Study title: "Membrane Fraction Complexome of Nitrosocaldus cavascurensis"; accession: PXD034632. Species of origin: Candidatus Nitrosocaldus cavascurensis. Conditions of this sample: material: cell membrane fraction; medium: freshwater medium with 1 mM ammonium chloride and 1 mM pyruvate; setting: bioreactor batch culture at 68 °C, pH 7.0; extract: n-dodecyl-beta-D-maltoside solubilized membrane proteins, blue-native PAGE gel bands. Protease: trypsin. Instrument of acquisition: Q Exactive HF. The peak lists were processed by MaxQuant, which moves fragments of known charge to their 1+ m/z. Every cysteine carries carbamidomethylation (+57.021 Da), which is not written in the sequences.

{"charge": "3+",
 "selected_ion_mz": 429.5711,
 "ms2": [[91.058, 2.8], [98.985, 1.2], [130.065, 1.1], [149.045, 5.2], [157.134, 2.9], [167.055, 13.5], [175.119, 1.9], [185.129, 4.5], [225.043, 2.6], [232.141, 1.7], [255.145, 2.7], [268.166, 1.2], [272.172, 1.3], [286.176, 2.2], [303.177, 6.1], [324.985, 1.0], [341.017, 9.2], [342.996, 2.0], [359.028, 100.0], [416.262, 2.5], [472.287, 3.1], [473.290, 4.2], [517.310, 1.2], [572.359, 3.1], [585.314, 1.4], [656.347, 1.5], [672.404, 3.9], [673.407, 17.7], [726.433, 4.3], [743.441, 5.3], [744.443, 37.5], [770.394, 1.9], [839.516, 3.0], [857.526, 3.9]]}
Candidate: LREWANTLAGR
P(correct): 90%
Modifications: none | Elemental formula: C56H91N19O16 | Error: +1.8 ppm | Explained intensity: 7% | Backbone bonds with an ion: 7 of 10 | Source protein: Thermosome subunit (ths, A0A2K5AQY0) | Protein's organism: Candidatus Nitrosocaldus | Residues the ladder does not order: L1-W4
Annotated peaks: y1 (175.119), y2 (232.141), y3 (303.177), y4 (416.262), y5 (517.310), b4 (585.314), b5 (656.347), b6 (770.394)